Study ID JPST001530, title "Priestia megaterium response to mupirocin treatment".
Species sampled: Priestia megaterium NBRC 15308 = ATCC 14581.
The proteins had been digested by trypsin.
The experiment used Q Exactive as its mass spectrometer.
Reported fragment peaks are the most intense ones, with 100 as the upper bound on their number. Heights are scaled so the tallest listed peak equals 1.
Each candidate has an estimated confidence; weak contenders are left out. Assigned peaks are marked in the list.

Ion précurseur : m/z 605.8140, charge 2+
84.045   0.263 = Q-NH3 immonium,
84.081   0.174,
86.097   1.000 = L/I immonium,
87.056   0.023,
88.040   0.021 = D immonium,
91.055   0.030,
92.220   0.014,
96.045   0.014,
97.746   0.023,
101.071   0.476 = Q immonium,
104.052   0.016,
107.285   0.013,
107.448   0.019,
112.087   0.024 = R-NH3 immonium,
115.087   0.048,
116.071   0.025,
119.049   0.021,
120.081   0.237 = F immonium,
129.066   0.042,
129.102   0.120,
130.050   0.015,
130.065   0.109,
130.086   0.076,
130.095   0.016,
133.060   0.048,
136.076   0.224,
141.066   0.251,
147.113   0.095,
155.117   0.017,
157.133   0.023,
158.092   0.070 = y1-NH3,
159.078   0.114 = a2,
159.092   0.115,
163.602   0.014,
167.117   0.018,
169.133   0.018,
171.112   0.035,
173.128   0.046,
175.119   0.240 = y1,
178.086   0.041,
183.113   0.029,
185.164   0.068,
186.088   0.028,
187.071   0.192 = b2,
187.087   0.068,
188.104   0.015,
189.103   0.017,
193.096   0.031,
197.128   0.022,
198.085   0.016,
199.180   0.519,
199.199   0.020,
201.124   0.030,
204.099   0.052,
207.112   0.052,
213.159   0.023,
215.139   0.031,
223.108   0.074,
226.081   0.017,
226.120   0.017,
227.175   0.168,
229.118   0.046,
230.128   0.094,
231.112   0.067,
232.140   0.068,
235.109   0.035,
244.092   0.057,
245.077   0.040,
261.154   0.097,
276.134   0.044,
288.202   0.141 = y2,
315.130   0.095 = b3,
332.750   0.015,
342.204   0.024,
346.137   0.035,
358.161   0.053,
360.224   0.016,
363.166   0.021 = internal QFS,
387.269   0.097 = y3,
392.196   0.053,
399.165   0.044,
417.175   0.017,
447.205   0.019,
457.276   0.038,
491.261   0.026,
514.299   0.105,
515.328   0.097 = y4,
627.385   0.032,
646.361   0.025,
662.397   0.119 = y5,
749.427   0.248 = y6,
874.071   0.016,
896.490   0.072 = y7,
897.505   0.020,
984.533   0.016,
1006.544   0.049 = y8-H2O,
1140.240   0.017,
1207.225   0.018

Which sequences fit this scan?
ADQFSFQVLR (0.99)

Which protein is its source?
UTRA domain protein (BG04_1049, A0A0B6ARB1), residues 229 to 238.

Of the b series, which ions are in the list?
b2 and b3.

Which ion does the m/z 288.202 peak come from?
The peak at m/z 288.202 is the ion y2, which here means the last 2 residues (LR), charge 1+.

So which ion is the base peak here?
The ion observed at m/z 86.097 is L/I immonium. It represents the immonium ion of leucine or isoleucine.